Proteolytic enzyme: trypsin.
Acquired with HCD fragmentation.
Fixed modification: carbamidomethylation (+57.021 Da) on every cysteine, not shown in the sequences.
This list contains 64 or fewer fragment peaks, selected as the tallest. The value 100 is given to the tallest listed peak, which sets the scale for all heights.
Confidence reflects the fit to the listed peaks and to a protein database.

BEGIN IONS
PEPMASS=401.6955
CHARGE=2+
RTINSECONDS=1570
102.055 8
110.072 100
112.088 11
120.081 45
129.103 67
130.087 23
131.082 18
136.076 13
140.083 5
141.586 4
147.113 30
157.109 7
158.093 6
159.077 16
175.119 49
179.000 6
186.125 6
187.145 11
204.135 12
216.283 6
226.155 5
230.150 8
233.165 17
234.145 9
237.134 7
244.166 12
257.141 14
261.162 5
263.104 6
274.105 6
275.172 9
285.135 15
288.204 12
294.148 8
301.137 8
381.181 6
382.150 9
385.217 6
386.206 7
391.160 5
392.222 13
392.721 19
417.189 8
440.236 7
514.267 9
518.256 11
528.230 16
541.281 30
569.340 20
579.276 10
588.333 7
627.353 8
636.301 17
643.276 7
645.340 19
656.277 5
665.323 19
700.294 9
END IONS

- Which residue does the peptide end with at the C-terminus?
  Lysine [K].

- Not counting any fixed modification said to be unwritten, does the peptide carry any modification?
  None.

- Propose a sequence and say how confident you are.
  HFDQAGK
Reliability: 95%

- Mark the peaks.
  immonium H = 110.072, immonium F = 120.081, y1-H2O = 129.103, y1-NH3 = 130.087, y1 = 147.113, y2-H2O = 186.125, y2 = 204.135, a2 = 257.141, y3 = 275.172, b2 = 285.135, b3-H2O = 382.150, y4-H2O = 385.217, y4-NH3 = 386.206, int FDQ = 391.160, y5 = 518.256, b4 = 528.230, b6 = 656.277, y6 = 665.323

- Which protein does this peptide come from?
  Large ribosomal subunit protein eL13 (RPL13, O59931, Candida albicans), residues 25 to 31.